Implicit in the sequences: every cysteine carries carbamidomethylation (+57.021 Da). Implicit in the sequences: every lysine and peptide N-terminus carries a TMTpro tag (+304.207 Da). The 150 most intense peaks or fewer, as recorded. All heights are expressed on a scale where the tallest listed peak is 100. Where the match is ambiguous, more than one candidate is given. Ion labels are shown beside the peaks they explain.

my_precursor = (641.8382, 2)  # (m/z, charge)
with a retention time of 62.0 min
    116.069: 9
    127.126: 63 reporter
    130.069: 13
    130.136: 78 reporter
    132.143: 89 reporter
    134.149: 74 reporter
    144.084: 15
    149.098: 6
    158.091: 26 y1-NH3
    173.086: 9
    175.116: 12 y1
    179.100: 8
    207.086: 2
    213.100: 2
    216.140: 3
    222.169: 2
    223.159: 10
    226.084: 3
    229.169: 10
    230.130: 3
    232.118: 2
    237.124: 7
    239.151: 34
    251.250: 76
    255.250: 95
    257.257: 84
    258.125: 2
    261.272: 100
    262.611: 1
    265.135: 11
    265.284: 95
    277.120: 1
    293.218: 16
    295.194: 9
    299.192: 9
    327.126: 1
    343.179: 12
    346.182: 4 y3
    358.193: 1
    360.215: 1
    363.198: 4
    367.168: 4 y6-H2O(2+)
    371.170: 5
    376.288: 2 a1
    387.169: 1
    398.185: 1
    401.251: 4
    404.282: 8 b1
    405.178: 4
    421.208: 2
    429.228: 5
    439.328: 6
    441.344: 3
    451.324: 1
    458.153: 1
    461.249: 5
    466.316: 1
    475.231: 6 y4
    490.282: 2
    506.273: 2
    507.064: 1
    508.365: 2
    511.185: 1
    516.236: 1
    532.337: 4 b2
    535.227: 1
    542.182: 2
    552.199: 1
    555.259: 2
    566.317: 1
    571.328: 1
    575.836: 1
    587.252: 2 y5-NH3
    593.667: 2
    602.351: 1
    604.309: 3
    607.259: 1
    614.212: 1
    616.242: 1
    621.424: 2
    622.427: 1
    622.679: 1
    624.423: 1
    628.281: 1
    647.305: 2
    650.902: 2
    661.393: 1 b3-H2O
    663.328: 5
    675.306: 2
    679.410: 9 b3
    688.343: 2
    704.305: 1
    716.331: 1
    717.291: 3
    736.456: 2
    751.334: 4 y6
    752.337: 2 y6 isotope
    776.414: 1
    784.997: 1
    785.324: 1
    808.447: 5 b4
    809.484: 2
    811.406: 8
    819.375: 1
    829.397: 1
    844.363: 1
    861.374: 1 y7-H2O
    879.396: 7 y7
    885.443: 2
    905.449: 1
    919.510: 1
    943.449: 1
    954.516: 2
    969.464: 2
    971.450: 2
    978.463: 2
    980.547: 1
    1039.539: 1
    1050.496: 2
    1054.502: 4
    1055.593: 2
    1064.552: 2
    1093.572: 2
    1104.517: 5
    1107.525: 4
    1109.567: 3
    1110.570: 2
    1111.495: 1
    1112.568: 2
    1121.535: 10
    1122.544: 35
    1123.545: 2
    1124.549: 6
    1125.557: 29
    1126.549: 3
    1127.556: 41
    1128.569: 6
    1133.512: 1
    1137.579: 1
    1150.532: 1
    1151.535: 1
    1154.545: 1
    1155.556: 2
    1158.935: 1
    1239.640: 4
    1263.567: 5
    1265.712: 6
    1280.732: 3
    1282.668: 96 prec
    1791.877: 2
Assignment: VQFEENGR
Estimated probability: 0.55

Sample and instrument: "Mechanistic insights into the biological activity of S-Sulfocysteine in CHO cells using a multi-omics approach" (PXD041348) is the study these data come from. The origin of the sample is Cricetulus griseus. Sample conditions: run type: fraction series; strain: CHO-K1 GS; material: cells; extract: tryptic peptides, high pH reversed-phase fraction; fraction: fraction 1. Proteolysis was carried out with trypsin. The instrument in this experiment was timsTOF Pro.